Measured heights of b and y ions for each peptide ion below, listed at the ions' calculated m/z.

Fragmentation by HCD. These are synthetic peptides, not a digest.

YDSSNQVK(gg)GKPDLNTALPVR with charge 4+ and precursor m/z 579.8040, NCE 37
371.240 [999](y3) 484.324 [509](y4) 555.361 [480](y5) 175.119 [340](y1) 1095.616 [310](y10)
656.409 [300](y6) 279.098 [280](b2) 770.452 [210](y7) 186.124 [170](y3 2+) 761.939 [150](y13 2+)
440.218 [80](b11 3+) 548.311 [80](y10 2+) 811.473 [80](y14 2+) 649.325 [70](b17 3+) 883.536 [70](y8)
366.130 [60](b3) 695.263 [60](b6) 881.424 [60](b15 2+) 1280.732 [60](y12) 875.502 [50](y15 2+)

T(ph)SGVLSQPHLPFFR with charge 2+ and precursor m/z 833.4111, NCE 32
913.504 [999](y7) 566.309 [559](y4) 1128.595 [320](y9) 1241.679 [160](y10) 1041.563 [150](y8)
679.393 [110](y5) 670.877 [90](y11 2+) 175.119 [80](y1) 457.256 [80](y7 2+) 621.343 [80](y10 2+)
816.452 [80](y6) 742.904 [70](y13 2+) 564.801 [60](y9 2+) 699.388 [50](y12 2+) 1340.747 [50](y11)
322.187 [20](y2) 425.143 [20](b4) 469.256 [20](y3) 269.053 [10](b2) 1100.514 [10](b10)

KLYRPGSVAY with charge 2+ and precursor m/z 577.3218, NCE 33
912.457 [999](y8) 1025.542 [719](y9) 182.081 [699](y1) 901.525 [350](b8) 253.118 [340](y2)
972.562 [330](b9) 486.785 [290](b9 2+) 451.266 [270](b8 2+) 802.457 [200](b7) 561.351 [170](b4)
749.394 [140](y7) 401.732 [130](b7 2+) 593.293 [90](y6) 242.186 [40](b2) 405.250 [30](b3)
715.425 [30](b6) 658.404 [20](b5)

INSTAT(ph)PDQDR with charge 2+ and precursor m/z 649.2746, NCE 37
630.284 [999](y5) 175.119 [350](y1) 418.204 [310](y3) 228.134 [160](b2) 1070.415 [70](y9)
315.166 [60](b3) 533.231 [60](y4) 882.335 [60](y7) 290.146 [50](y2) 315.646 [30](y5 2+)
983.383 [30](y8)

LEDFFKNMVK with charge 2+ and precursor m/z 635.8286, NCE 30
1028.523 [999](y8) 243.134 [380](b2) 766.428 [310](y6) 1157.566 [270](y9) 358.161 [230](b3)
913.496 [230](y7) 619.360 [200](y5) 147.113 [170](y1) 377.222 [110](y3) 246.181 [60](y2)
505.229 [50](b4) 579.287 [40](y9 2+) 1124.544 [40](b9) 457.252 [30](y7 2+) 514.765 [30](y8 2+)
894.436 [30](b7) 383.718 [10](y6 2+)

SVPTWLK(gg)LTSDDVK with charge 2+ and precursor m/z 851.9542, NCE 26
758.904 [999](y12 2+) 1019.537 [80](y8) 1132.621 [60](y9) 777.399 [50](y7) 1318.700 [50](y10)
1516.801 [50](y12) 246.181 [40](y2) 659.854 [40](y10 2+) 147.113 [30](y1) 664.315 [30](y6)
187.108 [20](b2) 361.208 [20](y3) 563.267 [20](y5) 710.378 [20](y11 2+) 808.438 [20](y13 2+)
1039.594 [10](b8)

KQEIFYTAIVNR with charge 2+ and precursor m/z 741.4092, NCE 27
983.531 [999](y8) 1225.658 [799](y10) 836.462 [599](y7) 673.399 [460](y6) 1096.615 [420](y9)
1353.716 [350](y11) 499.287 [280](b4) 386.203 [210](b3) 572.352 [200](y5) 646.356 [190](b5)
257.161 [170](b2) 388.230 [140](y3) 501.314 [120](y4) 677.362 [120](y11 2+) 809.419 [110](b6)
289.162 [100](y2) 175.119 [70](y1) 1094.588 [60](b9) 910.467 [50](b7) 981.504 [50](b8)
1193.656 [30](b10) 1307.699 [20](b11)

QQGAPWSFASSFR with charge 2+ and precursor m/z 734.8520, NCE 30
1084.521 [999](y9) 801.389 [340](y7) 1212.580 [310](y11) 542.764 [250](y9 2+) 567.289 [130](y5)
987.468 [120](y8) 714.357 [110](y6) 257.124 [90](b2) 385.183 [70](b4) 314.146 [60](b3)
175.119 [50](y1) 496.251 [50](y4) 1155.558 [50](y10) 322.187 [20](y2) 409.219 [20](y3)

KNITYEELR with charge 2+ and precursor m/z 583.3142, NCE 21
1037.526 [999](y8) 288.203 [500](y2) 810.399 [470](y6) 923.483 [360](y7) 878.425 [290](b7)
356.229 [200](b3) 709.352 [200](y5) 243.145 [110](b2) 417.246 [90](y3) 546.288 [90](y4)
457.277 [70](b4) 175.119 [50](y1) 620.340 [50](b5) 749.383 [40](b6) 991.509 [40](b8)
519.267 [30](y8 2+)

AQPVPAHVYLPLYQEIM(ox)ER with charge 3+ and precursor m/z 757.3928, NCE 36
200.103 [999](b2) 1194.582 [463](y9) 984.445 [268](y7) 693.324 [247](y5) 821.382 [247](y6)
175.119 [216](y1) 564.281 [206](y4) 1470.730 [196](y11) 451.197 [124](y3) 1307.666 [103](y10)
304.162 [93](y2) 1076.589 [82](b10) 1097.530 [82](y8) 297.156 [72](b3) 597.795 [62](y9 2+)
963.505 [62](b9) 1569.798 [62](y12) 701.373 [41](b7) 800.441 [41](b8) 853.932 [41](y13 2+)
937.977 [31](y15 2+) 396.224 [21](b4) 987.511 [21](y16 2+) 1036.038 [21](y17 2+) 1286.726 [21](b12)

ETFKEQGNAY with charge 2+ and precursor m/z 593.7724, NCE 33
182.081 [999](y1) 253.118 [529](y2) 956.447 [130](y8) 231.098 [110](b2) 635.304 [100](b5)
809.379 [100](y7) 934.427 [90](b8) 820.384 [80](b7) 763.362 [60](b6) 1005.464 [50](b9)
503.235 [40](b9 2+) 506.261 [40](b4) 552.241 [30](y5) 367.161 [20](y3) 378.166 [20](b3)
467.717 [20](b8 2+)

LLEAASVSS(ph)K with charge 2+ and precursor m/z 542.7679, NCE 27
227.175 [999](b2) 858.360 [859](y8) 729.318 [480](y7) 658.281 [280](y6) 356.218 [220](b3)
971.445 [220](y9) 587.244 [210](y5) 401.143 [120](y3) 427.255 [90](b4) 486.226 [70](y9 2+)
500.212 [50](y4) 147.113 [40](y1) 498.292 [30](b5) 329.644 [20](y6 2+)